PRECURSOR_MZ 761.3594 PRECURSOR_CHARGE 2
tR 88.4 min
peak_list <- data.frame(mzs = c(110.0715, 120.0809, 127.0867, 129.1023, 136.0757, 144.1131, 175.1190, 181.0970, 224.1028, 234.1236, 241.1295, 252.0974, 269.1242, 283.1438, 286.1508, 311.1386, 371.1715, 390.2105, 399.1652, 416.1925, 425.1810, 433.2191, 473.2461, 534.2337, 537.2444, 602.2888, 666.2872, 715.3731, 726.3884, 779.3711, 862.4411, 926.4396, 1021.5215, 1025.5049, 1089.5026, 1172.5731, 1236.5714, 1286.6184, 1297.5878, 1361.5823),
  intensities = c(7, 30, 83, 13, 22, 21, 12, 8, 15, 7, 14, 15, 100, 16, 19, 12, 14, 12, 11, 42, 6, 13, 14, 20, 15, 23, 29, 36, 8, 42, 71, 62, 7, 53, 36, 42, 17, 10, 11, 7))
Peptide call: K[Carbamyl]NFYFLEM[Oxidation]NTR
Probability: 90%
Other possibilities: none
Chemical formula: C68H100N18O20S
Precursor error: -2.6 ppm
Explained intensity: 76%
Neutral mass: 1520.704 Da
Order not shown by the fragments: K1-N2, N9-T10
Fragment assignments: 175.1190 (y_1), 390.2105 (y_3), 537.2444 (y_4), 666.2872 (y_5), 779.3711 (y_6), 926.4396 (y_7), 1089.5026 (y_8), 1236.5714 (y_9), 286.1508 (b_2), 433.2191 (b_3), 473.2461 (y_4-CH4SO), 602.2888 (y_5-CH4SO), 715.3731 (y_6-CH4SO), 862.4411 (y_7-CH4SO), 1025.5049 (y_8-CH4SO), 1172.5731 (y_9-CH4SO), 1286.6184 (y_10-CH4SO), 269.1242 (b_2-NH3), 416.1925 (b_3-NH3), 144.1131 (a_1), 283.1438 (internal FY-CO), 311.1386 (internal FY), 425.1810 (internal NFY), 120.0809 (imm. F), 136.0757 (imm. Y)

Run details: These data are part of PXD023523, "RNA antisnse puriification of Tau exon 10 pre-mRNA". Biological source: Homo sapiens. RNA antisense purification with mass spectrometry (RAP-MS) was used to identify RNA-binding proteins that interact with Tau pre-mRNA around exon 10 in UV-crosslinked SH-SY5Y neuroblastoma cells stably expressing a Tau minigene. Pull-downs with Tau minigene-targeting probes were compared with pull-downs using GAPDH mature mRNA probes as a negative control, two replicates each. Peptides were generated by digestion with trypsin. The mass spectrometer used was Q Exactive HF, with HCD as the fragmentation method.